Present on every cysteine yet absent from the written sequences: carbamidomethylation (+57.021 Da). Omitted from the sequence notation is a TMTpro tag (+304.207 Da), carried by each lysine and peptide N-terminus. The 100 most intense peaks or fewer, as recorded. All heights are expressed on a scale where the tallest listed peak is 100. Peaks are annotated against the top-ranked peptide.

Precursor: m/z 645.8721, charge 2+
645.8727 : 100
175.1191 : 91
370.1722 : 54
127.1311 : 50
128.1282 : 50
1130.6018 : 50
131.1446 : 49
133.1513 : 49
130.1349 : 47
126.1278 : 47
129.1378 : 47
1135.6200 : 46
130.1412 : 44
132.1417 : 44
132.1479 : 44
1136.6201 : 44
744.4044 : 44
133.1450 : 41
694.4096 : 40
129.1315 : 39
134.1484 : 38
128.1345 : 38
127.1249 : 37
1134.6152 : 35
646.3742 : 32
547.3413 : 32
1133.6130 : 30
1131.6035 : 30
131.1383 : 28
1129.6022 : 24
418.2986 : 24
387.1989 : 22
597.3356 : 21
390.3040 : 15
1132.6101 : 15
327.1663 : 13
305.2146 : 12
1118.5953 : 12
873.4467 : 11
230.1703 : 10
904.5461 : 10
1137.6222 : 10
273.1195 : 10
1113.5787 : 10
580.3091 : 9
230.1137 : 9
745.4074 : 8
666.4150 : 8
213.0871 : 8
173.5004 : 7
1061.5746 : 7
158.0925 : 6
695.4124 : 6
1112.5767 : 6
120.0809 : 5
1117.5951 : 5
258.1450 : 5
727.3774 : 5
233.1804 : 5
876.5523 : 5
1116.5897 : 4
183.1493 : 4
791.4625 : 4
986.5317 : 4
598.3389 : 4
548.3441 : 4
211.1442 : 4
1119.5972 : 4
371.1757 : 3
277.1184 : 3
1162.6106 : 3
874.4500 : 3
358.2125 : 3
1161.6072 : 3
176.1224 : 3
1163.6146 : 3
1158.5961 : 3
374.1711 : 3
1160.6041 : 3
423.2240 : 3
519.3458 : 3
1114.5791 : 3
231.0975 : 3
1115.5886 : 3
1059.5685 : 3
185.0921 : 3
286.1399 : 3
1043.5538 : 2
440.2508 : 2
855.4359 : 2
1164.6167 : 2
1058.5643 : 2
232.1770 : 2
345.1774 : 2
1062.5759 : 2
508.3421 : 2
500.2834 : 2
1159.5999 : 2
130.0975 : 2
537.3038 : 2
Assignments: 175.12 -> y1 +R, 387.20 -> y3 +PD, 500.28 -> y4 +L, 597.34 -> y5 +P, 744.40 -> y6 +F, 873.45 -> y7 +E, 418.30 -> b1 +I, 547.34 -> b2 +E, 694.41 -> b3 +F, 791.46 -> b4 +P, 904.55 -> b5 +L, 158.09 -> y1-NH3, 273.12 -> y2-NH3, 370.17 -> y3-NH3, 580.31 -> y5-NH3, 727.38 -> y6-NH3, 855.44 -> y7-H2O, 390.30 -> a1, 519.35 -> a2, 666.42 -> a3, 876.55 -> a5, 645.87 -> precursor++, 183.15 -> internal PL-CO, 185.09 -> internal PD-CO, 211.14 -> internal PL, 213.09 -> internal PD, 277.12 -> internal EF, 358.21 -> internal FPL, 374.17 -> internal EFP, 423.22 -> internal PLPD, 120.08 -> F immonium, 305.21 -> cleaved tag, 126.13 -> reporter, 127.12 -> reporter, 127.13 -> reporter, 128.13 -> reporter, 128.13 -> reporter, 129.13 -> reporter, 129.14 -> reporter, 130.13 -> reporter, 130.14 -> reporter, 131.14 -> reporter, 131.14 -> reporter, 132.14 -> reporter, 132.15 -> reporter, 133.15 -> reporter, 133.15 -> reporter, 134.15 -> reporter, 176.12 -> y1 isotope, 371.18 -> y3-NH3 isotope, 548.34 -> b2 isotope, 598.34 -> y5 isotope, 646.37 -> precursor++ isotope, 695.41 -> b3 isotope, 745.41 -> y6 isotope, 874.45 -> y7 isotope
Candidates, best first:
  IEFPLPDR [very high, 99%]
Monoisotopic mass: 1289.7304 Da; Precursor mass error: -0.6 ppm; Share of listed intensity explained: 75%; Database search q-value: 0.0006; From protein: 26S proteasome regulatory subunit 6B (Psmc4, Q63570); Residues: 331-338; Organism: Rattus norvegicus; Observed mass: 1289.730 Da; Stretches of unproven order: P6-D7

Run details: Sample origin: Rattus norvegicus. Sample details: material: whole brain. The proteins underwent trypsin digestion. Fragment spectra were generated by HCD and measured on Orbitrap Fusion.